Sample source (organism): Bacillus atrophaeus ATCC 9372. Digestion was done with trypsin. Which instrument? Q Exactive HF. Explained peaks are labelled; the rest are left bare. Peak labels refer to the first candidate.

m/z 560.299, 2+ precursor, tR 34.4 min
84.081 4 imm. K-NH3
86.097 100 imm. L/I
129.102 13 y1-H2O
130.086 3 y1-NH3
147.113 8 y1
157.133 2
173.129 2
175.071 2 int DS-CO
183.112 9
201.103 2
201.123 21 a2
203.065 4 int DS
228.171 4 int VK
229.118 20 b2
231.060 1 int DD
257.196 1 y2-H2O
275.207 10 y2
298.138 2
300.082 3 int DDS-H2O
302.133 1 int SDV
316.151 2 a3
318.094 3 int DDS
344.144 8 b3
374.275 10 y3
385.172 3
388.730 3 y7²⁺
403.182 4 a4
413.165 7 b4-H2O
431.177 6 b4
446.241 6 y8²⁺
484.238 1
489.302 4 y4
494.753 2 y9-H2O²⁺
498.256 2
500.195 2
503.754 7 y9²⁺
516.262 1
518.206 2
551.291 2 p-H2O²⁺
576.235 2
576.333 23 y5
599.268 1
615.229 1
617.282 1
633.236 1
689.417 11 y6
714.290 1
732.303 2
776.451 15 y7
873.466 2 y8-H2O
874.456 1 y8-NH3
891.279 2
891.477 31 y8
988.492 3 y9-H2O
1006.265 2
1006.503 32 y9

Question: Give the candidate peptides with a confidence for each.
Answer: IDDSISDVKK - very high, 99%